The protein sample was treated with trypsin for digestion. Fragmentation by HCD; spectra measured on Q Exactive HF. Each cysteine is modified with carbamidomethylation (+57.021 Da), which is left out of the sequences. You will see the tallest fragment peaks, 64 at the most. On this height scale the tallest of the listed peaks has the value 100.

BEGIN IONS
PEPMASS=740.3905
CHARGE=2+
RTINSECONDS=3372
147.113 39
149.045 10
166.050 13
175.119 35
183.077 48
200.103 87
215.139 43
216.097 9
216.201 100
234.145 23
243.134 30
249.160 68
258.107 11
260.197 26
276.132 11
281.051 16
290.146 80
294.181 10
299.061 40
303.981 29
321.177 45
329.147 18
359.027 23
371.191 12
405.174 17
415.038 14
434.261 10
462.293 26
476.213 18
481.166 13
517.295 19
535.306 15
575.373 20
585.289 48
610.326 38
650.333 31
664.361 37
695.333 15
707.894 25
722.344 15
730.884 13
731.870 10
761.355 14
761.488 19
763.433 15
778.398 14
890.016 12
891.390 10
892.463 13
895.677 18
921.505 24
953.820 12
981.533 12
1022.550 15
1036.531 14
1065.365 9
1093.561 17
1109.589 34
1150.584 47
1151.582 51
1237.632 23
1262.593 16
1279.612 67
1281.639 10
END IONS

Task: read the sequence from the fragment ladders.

Given a precursor m/z of 740.3905 and a charge of 2+, the neutral mass equals 1478.766 Da.

y ladder from the C-terminus, baseline water + proton = 19.018:
y1 147.113: +128.095 = K
y2 260.197: +113.084 = L/I
y4 462.293: +202.096 = perhaps A + M, or T + T (order unknown)
y5 575.373: +113.080 = L/I
y7 761.488: +186.115 = perhaps S + V (order unknown)
y8 921.505: +160.017 = C(+57.02)
y9 1022.550: +101.045 = T
y10 1109.589: +87.039 = S
y11 1237.632: +128.043 = Q
Gap from the last y ion to MH+: 242.14 = perhaps E + L/I, or K + N (order unknown)

With a proton (1.007) as the starting point, the b ladder from the N-terminus reads:
b2 243.134: +242.127 = perhaps E + L/I, or K + N (order unknown)
b3 371.191: +128.057 = Q

Sequence with mass gaps: [242.127]QSTC[186.115]L[202.096]LK. Any L could be I.

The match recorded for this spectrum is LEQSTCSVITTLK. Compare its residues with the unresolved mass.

The gap of 242.127 is LE, calculated 242.127.
The gap of 186.115 is SV, calculated 186.100.
The gap of 202.096 is TT, calculated 202.095.
The whole peptide comes to 1478.765 Da, against 1478.766 measured.

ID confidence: 99%
Annotation:
147.11 → y1
215.14 → a2
243.13 → b2
260.20 → y2
371.19 → b3
462.29 → y4
575.37 → y5
610.33 → y11-18(2+)
731.87 → prec-17(2+)
761.49 → y7
921.51 → y8
1022.55 → y9
1109.59 → y10
1237.63 → y11
Another precursor seems to contribute: AQEGGGSEVFQELK [z=2] - b2 200.10, b3 329.15, y4 517.30, y5 664.36, y6 763.43, y9 1036.53, y12 1279.61